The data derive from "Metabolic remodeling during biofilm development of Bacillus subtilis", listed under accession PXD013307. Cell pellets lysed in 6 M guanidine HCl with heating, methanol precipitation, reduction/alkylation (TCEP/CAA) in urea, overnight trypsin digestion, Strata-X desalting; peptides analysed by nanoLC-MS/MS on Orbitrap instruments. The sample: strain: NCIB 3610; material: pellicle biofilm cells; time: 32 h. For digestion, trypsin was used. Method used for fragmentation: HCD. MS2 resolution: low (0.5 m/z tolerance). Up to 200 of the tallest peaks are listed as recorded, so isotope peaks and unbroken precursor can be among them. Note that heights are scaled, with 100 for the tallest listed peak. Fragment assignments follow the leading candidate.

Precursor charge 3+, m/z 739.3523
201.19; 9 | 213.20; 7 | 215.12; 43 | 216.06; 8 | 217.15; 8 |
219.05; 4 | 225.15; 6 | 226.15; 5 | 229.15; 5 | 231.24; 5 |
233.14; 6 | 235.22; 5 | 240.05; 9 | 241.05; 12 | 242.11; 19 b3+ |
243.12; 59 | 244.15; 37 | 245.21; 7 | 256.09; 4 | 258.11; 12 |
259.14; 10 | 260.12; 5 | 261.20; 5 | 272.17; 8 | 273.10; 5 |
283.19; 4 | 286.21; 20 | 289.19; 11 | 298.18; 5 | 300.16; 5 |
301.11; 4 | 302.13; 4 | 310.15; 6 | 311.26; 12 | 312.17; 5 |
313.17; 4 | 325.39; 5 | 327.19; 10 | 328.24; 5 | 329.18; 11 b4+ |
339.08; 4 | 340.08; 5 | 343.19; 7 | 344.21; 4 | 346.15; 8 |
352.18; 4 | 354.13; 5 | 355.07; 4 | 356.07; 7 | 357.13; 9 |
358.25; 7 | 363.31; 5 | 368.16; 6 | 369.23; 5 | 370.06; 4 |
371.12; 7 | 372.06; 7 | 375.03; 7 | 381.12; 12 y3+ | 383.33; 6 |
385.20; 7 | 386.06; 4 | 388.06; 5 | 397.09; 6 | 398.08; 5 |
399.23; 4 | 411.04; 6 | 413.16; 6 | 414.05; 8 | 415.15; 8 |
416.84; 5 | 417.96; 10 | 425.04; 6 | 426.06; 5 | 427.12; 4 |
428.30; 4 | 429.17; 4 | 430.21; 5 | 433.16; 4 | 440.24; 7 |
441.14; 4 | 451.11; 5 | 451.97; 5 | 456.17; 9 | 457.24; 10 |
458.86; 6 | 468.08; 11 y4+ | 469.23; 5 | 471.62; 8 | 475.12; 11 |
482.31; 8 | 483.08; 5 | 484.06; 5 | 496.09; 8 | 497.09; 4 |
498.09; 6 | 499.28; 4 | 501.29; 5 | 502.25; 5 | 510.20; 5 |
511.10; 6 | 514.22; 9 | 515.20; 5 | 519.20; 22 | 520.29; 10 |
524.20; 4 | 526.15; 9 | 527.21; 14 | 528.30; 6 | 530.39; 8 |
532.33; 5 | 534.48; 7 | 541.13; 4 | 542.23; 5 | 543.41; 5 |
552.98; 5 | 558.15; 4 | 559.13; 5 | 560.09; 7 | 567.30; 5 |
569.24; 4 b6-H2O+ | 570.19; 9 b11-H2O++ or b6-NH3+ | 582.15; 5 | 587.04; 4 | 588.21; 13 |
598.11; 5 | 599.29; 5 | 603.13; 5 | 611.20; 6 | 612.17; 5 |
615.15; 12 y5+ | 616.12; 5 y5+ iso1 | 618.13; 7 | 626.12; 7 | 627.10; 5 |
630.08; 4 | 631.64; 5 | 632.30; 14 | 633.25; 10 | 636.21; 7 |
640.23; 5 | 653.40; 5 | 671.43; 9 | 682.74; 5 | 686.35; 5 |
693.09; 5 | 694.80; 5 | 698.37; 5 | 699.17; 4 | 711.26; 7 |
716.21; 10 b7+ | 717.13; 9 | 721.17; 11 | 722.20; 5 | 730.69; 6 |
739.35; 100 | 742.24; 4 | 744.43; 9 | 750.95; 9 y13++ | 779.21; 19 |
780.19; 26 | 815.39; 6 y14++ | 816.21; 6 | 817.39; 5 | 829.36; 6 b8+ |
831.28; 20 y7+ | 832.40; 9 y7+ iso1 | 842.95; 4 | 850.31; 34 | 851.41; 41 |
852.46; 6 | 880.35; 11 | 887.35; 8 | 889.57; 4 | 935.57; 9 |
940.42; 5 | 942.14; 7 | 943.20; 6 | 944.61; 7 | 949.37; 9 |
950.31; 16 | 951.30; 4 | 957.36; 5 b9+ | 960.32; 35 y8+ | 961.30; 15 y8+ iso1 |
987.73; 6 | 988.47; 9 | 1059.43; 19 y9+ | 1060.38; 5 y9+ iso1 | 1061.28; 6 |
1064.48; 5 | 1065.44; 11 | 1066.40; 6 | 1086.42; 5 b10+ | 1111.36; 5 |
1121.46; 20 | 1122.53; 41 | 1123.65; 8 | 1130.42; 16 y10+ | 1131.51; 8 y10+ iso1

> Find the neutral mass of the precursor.
In daltons, 2215.035, from (m/z − 1.00728) × 3.

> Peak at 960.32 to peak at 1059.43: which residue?
Measured gap 99.11 versus residue mass 99.07: a match to valine (V).

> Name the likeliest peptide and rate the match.
AGLSEEELQEAVESEFSHPK (almost certain, 99%)